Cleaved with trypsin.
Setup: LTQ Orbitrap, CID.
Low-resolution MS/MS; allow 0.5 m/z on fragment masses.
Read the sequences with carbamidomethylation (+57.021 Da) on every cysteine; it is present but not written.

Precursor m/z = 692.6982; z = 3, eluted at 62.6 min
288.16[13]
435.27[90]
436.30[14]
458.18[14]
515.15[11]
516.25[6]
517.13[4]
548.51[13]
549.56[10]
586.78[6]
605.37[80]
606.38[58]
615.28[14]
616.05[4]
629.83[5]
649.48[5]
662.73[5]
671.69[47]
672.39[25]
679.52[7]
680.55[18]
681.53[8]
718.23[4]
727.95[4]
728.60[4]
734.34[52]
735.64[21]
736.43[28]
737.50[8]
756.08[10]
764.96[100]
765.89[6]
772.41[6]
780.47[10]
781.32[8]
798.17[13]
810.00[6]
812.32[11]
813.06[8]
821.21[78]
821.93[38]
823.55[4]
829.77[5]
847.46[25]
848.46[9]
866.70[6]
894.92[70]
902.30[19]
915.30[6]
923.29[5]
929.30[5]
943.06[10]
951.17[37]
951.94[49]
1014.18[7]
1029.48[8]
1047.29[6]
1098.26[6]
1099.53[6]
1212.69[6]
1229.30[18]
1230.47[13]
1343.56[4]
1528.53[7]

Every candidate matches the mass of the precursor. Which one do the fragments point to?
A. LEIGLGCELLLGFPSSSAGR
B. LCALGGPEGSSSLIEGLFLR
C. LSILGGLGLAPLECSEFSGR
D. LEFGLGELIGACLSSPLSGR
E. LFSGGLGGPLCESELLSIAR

Select B (LCALGGPEGSSSLIEGLFLR). Matched b and y ions by option: 1 for A, 17 for B, 0 for C, 3 for D and 1 for E.

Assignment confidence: 99%
Peak labels: 288.16: y2+ | 435.27: y3+ | 436.30: y3+ 13C | 458.18: b4+ | 515.15: b5+ or b11++ | 548.51: y4+ | 605.37: y5+ | 615.28: b13++ | 662.73: b14-H2O++ | 671.69: b14++ | 734.34: y6+ | 736.43: b15++ | 756.08: b16-H2O++ | 764.96: b16++ | 772.41: y15-H2O++ | 810.00: y16++ | 812.32: b17-H2O++ | 821.21: b17++ | 847.46: y7+ | 848.46: y7+ 13C | 866.70: y17++ | 894.92: b18++ | 902.30: y18++ | 951.94: b19++ | 1029.48: b11+